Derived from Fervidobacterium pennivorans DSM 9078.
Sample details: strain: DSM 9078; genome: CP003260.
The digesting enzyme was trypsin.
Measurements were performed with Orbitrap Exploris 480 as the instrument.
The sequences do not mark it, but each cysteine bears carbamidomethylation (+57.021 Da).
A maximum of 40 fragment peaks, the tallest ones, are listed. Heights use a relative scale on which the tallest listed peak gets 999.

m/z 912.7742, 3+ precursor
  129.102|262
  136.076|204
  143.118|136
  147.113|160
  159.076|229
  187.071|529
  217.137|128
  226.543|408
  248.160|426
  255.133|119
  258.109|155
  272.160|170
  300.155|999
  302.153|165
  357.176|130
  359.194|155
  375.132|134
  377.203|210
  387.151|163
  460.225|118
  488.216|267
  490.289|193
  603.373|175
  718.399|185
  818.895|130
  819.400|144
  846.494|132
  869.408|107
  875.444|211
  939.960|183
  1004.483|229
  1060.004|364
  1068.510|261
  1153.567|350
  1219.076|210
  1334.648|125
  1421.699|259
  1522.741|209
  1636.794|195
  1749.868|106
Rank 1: DAIMGIQEELNTSNNEMKDLLETK
Conf.: firm, 99%
Modifications: none | Precursor mass error: +0.5 ppm | Intensity explained: 88% | Bonds covered: 19 of 23 | Source protein: S-layer protein (Ferpe_1923, H9UEM9) | Residues: 228-251 | Taxon: Fervidobacterium pennivorans | Observed mass: 2735.301 Da | Peptide ends: one end was not made by the enzyme | Residues whose order the peaks leave open: D1-A2, N14-M17
Peak labels: y1 +K (147.113); y2 +T (248.160); y3 +E (377.203); y4 +L (490.289); y5 +L (603.373); y6 +D (718.399); y7 +K (846.494); y11 (1334.648); y12 +S (1421.699); y13 +T (1522.741); y14 +N (1636.794); y14^2+ (818.895); y15 +L (1749.868); y15^2+ (875.444); y16^2+ +E (939.960); y17^2+ +E (1004.483); y18^2+ +Q (1068.510); y20^2+ +GI (1153.567); y21^2+ +M (1219.076); b2 +DA (187.071); b3 +I (300.155); b5 +MG (488.216); y1-H2O (129.102); y3-H2O (359.194); y18-NH3^2+ (1060.004); a2 (159.076); a3 (272.160); a5 (460.225); int. QE (258.109); int. IMG (302.153); int. ELN (357.176); int. NEM (375.132); int. QEE (387.151); y14^2+ isotope (819.400)